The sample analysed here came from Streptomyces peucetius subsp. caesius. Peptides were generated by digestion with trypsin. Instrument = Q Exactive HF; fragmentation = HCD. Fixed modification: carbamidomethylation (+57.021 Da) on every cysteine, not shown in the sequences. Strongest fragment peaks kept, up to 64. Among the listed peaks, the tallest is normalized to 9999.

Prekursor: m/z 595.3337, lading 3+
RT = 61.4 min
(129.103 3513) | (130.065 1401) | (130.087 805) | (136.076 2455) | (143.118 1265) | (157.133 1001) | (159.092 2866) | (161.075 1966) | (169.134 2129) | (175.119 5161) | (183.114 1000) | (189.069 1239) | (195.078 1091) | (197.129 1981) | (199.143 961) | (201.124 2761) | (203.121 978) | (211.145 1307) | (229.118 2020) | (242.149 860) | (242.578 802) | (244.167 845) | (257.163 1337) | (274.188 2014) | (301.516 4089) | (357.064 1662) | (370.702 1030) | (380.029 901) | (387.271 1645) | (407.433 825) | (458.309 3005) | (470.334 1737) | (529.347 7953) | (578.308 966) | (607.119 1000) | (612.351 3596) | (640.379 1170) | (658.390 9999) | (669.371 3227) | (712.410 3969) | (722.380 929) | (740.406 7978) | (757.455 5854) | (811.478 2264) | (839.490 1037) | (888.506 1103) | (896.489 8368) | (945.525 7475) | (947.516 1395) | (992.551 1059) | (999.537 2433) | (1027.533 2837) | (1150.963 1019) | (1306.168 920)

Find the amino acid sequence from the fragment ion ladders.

Precursor neutral mass is 1782.979 Da (m/z 595.3337, charge state 3+).

y series | from C-terminus | start H2O + H+ (19.018):
y1 175.119: +156.101 = R
y2 274.188: +99.069 = V
y3 387.271: +113.083 = L/I
y4 458.309: +71.038 = A
y5 529.347: +71.038 = A
y6 658.390: +129.043 = E
y7 757.455: +99.065 = V
y8 888.506: +131.051 = M
y9 945.525: +57.019 = G
MH+ minus the last y ion: 838.46 = an unread stretch

With a proton (1.007) as the starting point, the b ladder from the N-terminus reads:
b(n) 612.351: +611.344 = an unread stretch
b(n) 669.371: +57.020 = G
b(n) 740.406: +71.035 = A
b(n) 896.489: +156.083 = a gap consistent with R, or G + V
b(n) 1027.533: +131.044 = M

Between the cleavages of b 740.406 and y 945.525, by the precursor mass: 99.06 = V

Putting the steps together: [611.344]GAVGMVEAALVR. This is not a full sequence. L is written for L/I.

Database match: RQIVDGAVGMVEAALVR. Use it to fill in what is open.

RQIVD accounts for the 611.344 gap (calc. 611.339).
Calculated mass 1782.977 Da; observed 1782.979 Da.

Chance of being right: 99%
Peak annotations:
m/z 161.075: internal GM-CO
m/z 175.119: y1
m/z 189.069: internal GM
m/z 201.124: internal VE-CO
m/z 229.118: internal VE
m/z 242.149: internal QI
m/z 257.163: y2-NH3
m/z 274.188: y2
m/z 370.702: b7 2+
m/z 387.271: y3
m/z 458.309: y4
m/z 529.347: y5
m/z 578.308: y12-NH3 2+
m/z 612.351: b5
m/z 640.379: y6-H2O
m/z 658.390: y6
m/z 669.371: b6
m/z 712.410: a7
m/z 740.406: b7
m/z 757.455: y7
m/z 888.506: y8
m/z 896.489: b9
m/z 945.525: y9
m/z 999.537: a10
m/z 1027.533: b10